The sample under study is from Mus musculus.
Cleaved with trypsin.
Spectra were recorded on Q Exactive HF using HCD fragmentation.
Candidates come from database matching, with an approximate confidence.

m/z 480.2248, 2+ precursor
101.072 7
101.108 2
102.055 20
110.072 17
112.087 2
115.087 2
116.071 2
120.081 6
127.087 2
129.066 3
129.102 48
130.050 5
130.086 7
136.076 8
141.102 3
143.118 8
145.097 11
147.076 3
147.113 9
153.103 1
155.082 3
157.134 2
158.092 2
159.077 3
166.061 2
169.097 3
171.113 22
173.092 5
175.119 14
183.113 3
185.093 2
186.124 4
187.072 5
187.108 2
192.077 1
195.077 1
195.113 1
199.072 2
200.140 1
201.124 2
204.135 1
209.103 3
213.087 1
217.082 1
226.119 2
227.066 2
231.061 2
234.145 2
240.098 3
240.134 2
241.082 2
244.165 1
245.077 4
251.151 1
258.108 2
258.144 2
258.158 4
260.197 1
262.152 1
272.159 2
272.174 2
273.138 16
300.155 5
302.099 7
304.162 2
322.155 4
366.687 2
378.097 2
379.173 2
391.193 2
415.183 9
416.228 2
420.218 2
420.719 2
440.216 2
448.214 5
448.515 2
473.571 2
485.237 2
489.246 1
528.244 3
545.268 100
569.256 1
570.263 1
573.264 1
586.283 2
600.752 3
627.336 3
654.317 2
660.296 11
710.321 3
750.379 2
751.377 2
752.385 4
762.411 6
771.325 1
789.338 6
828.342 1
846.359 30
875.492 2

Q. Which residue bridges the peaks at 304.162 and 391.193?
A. For a gap of 87.031, the match is serine (S), with residue mass 87.032.

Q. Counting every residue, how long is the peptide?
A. 9 residues.

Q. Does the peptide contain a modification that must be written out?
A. None.

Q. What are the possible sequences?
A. LGEDPGSER
Confidence in the match: 99%

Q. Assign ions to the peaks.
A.
102.055 → immonium E
112.087 → immonium R-NH3
127.087 → internal-PG-CO
143.118 → a2+
153.103 → b2-H2O+
155.082 → internal-PG
158.092 → y1-NH3+
159.077 → internal-GE-CO
171.113 → b2+
175.119 → y1+
185.093 → internal-DP-CO
187.072 → internal-GE
199.072 → internal-SE-H2O
213.087 → internal-DP
217.082 → internal-SE
227.066 → internal-ED-H2O
245.077 → internal-ED
272.159 → a3+
273.138 → y5++
300.155 → b3+
302.099 → internal-GED
304.162 → y2+
391.193 → y3+
415.183 → b4+
448.214 → y4+
528.244 → y5-NH3+
545.268 → y5+
569.256 → b6+
660.296 → y6+
771.325 → y7-H2O+
789.338 → y7+
828.342 → y8-H2O+
846.359 → y8+

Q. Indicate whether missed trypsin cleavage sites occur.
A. No missed sites.

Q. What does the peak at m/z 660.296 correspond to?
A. The ion observed at m/z 660.296 is y6+. It represents the last 6 residues (DPGSER), charge 1+.